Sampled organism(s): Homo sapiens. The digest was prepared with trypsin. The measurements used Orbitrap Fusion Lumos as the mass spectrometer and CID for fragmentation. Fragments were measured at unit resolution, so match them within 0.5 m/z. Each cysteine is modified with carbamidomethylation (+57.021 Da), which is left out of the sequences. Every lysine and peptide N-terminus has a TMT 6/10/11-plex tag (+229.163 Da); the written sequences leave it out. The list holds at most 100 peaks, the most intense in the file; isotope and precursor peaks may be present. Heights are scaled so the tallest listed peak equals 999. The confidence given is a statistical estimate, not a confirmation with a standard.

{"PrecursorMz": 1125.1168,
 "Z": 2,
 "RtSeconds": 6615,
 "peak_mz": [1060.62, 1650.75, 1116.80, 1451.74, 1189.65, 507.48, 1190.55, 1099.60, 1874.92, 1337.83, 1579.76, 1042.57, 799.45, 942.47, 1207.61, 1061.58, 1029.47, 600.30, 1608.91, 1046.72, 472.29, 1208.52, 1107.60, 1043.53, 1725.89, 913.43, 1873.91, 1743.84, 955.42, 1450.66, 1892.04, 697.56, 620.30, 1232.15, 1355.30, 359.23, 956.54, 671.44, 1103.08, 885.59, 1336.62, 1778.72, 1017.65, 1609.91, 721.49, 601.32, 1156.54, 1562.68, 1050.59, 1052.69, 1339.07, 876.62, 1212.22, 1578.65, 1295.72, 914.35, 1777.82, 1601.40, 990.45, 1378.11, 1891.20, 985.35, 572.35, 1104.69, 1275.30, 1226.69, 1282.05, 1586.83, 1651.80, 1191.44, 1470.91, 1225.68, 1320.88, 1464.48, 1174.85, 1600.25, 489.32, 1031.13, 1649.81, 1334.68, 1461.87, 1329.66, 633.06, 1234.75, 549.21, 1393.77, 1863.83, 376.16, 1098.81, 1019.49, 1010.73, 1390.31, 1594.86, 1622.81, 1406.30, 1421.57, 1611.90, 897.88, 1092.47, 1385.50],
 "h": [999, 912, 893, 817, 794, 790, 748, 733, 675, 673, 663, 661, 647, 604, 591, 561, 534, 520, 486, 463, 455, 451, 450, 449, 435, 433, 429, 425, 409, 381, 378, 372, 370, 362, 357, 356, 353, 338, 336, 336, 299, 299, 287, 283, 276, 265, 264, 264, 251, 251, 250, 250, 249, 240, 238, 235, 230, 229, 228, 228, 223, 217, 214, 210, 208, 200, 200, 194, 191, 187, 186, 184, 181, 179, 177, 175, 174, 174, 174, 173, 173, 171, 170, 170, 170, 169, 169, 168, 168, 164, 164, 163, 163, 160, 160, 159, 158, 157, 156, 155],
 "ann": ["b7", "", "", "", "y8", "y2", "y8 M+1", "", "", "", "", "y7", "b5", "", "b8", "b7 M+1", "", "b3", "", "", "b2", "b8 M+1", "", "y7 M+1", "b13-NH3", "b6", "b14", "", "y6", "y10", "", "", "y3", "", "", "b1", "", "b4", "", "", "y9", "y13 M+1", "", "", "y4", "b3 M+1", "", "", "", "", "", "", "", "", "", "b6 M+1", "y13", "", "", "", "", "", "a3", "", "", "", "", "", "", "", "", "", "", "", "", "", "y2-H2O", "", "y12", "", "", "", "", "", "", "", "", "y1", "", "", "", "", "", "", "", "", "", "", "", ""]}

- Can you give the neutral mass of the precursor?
  Take the m/z, subtract 1.00728, multiply what remains by 2, and you get 2248.219 Da.

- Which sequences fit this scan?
  - EIQAQNFFSSFTLMK (very strong)

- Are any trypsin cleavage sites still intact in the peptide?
  Missed cleavages: none.